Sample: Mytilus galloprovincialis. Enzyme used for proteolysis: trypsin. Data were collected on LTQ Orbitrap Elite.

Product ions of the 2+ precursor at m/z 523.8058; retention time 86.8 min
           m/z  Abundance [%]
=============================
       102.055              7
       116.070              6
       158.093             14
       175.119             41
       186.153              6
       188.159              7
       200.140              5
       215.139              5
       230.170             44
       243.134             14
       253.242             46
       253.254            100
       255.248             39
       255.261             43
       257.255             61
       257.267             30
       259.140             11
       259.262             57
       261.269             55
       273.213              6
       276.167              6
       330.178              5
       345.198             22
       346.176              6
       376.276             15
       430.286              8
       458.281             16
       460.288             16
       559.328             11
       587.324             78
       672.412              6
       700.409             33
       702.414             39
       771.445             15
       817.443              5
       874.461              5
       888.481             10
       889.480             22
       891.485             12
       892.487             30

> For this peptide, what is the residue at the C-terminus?
Arginine, written R.

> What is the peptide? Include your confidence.
  [TMT6plex]-DLELATR [very high]

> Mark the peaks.
175.119 is y1; 276.167 is y2; 460.288 is y4; 702.414 is y6; 345.198 is b1; 458.281 is b2; 587.324 is b3; 700.409 is b4; 771.445 is b5; 158.093 is y1-NH3; 259.140 is y2-NH3; 330.178 is y3-NH3; 430.286 is a2; 559.328 is a3; 672.412 is a4; 102.055 is imm(E); 230.170 is cleaved tag